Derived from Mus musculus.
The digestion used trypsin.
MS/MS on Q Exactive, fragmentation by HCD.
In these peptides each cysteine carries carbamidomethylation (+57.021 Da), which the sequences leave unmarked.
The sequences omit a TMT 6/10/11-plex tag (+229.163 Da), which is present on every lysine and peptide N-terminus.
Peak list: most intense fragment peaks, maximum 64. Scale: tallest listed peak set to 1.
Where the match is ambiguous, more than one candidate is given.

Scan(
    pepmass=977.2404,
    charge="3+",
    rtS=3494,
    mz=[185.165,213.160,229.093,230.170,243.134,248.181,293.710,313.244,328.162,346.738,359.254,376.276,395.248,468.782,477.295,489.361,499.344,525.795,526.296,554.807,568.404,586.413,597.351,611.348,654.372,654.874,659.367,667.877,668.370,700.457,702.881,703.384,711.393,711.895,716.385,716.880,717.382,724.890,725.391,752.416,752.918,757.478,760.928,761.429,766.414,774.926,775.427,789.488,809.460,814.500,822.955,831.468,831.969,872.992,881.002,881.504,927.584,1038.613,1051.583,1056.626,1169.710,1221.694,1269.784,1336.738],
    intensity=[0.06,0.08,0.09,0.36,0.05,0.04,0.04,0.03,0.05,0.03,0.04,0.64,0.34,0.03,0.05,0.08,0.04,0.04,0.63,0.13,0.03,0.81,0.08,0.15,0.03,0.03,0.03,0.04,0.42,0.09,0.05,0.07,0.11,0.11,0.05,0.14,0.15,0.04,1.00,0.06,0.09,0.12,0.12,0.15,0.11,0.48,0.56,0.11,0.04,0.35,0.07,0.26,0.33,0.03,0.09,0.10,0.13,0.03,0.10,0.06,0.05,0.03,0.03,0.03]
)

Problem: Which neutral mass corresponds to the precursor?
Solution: Applying (m/z − 1.00728) × 3 yields 2928.699 Da.

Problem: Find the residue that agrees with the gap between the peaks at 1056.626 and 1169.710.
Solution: Gap: 113.084 | Match: leucine or isoleucine (L/I) | Residue mass: 113.084

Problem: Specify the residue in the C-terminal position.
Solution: That is lysine (K).

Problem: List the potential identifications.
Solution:
1) KSDFN[+0.9840]GLNNVLVIELGGNPLK (prob. 99%)

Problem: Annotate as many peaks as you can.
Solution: 185.165 [int VL-CO]; 213.160 [int VL]; 229.093 [int NN]; 230.170 [whole tag]; 243.134 [int IE]; 293.710 [y3++]; 328.162 [int NNV]; 359.254 [y1-NH3]; 376.276 [y1]; 395.248 [b3++]; 468.782 [b4++]; 489.361 [y2]; 526.296 [b5++]; 554.807 [b6++]; 568.404 [y3-H2O]; 586.413 [y3]; 611.348 [b7++]; 659.367 [b8-H2O++]; 668.370 [b8++]; 700.457 [y4]; 716.385 [b9-H2O++]; 716.880 [b9-NH3++]; 717.382 [b9-NH3++ M+1]; 725.391 [b9++]; 757.478 [y5]; 766.414 [b10-NH3++]; 774.926 [b10++]; 775.427 [b10++ M+1]; 789.488 [b3]; 814.500 [y6]; 822.955 [b11-NH3++]; 831.468 [b11++]; 831.969 [b11++ M+1]; 881.002 [b12++]; 881.504 [b12++ M+1]; 927.584 [y7]; 1038.613 [y8-H2O]; 1051.583 [b5]; 1056.626 [y8]; 1169.710 [y9]; 1221.694 [b7]

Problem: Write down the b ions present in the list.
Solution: b3, b4, b5, b6, b7, b8, b9, b10, b11 and b12.

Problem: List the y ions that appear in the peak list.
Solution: y1, y2, y3, y4, y5, y6, y7, y8 and y9.

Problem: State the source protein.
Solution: Decorin (Dcn, P28654), residues 162 to 182.

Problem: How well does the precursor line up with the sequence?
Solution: We calculate m/z 977.2370, so the error is +3.4 ppm.